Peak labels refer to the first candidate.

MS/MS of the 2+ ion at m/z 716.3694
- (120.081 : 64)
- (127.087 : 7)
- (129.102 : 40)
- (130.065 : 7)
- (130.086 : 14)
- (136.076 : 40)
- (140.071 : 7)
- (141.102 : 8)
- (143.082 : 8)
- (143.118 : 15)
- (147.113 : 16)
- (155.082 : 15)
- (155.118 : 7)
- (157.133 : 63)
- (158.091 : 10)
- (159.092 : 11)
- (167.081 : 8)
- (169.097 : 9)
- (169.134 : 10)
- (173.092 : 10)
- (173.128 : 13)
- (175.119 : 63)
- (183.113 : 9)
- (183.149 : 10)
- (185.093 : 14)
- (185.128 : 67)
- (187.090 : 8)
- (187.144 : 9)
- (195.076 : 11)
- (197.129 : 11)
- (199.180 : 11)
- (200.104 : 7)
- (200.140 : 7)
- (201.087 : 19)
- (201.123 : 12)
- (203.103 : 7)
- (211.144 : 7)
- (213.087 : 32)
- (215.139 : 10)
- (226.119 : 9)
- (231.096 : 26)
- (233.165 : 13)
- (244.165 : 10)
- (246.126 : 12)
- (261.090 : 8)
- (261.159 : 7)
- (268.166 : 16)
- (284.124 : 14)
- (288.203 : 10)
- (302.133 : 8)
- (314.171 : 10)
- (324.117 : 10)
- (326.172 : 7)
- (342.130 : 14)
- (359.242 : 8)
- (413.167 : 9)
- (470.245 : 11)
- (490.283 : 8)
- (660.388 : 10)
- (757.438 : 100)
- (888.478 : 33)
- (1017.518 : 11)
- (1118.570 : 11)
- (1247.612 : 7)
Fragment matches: a2 157.133, y1-NH3 158.091, y1 175.119, b2 185.128, int. PGL 268.166, int. AET-H2O 284.124, y2 288.203, int. AET 302.133, b3 314.171, y3 359.242, int. PGLMA 470.245, y4 490.283, y6 660.388, y7 757.438, y8 888.478, y9 1017.518, y10 1118.570, y11 1247.612
Best candidate: IAETEMPGLMAIR [tentative]; alternatively IAETEMPGLMALR [tentative]
Precursor neutral mass: 1430.724 Da

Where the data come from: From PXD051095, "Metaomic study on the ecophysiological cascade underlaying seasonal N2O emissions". The sample: organism: wastewater treatment plant microbial community; extract: total protein, tryptic peptides. Digestion was done with trypsin. Instrument: Q Exactive Plus, HCD.